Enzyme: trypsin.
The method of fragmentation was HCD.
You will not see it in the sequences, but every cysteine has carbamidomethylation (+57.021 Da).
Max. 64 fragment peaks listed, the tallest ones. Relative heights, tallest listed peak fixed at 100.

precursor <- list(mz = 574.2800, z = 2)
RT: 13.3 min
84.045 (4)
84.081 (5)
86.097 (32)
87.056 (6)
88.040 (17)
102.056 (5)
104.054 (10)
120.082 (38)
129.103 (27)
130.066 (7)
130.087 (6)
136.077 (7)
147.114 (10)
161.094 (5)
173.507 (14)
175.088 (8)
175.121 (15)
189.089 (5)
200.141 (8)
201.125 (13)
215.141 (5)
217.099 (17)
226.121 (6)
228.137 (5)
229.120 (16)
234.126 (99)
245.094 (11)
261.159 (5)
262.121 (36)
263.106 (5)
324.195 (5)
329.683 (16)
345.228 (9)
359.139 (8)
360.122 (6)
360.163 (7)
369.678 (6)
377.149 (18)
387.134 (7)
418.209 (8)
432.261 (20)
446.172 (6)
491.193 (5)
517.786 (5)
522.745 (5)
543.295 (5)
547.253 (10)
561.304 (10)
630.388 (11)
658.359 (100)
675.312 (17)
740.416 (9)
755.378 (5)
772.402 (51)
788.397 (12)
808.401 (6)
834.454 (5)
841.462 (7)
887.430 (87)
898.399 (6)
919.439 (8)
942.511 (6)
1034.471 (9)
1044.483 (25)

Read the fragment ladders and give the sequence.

Precursor m/z 574.2800 at 2+ works out to 1146.545 Da neutral mass.

y series read C-terminus first; origin at water plus a proton (19.018):
y1 175.121: +156.103 = R
y? 418.209: +243.088 = perhaps D + Q, or E + N, or G + W (order unknown)
y? 547.253: +129.044 = E
y? 675.312: +128.059 = Q
y? 788.397: +113.085 = L/I
y? 919.439: +131.042 = M
y? 1034.471: +115.032 = D
What is left from the last y ion to MH+: 113.08 = L/I

From the N-terminus, the b series, with one proton (1.007) as its origin:
b2 229.120: +228.113 = perhaps D + L/I, or E + V, or M + P (order unknown)
b3 360.163: +131.043 = M

Partial sequence: LDMLQE{243.088}R. Any L could be I.

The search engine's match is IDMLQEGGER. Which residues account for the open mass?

243.088 = GGE (calculated 243.086)
Its calculated mass is 1146.534 Da, and the precursor gives 1146.545.

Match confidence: almost certain
Matched peaks:
immonium E-H2O	84.045
immonium L/I	86.097
immonium D	88.040
immonium E	102.056
immonium M	104.054
y1	175.121
a2	201.125
b2	229.120
b3	360.163
y4	418.209
y5	547.253
y6	675.312
y7	788.397
y8	919.439
y9	1034.471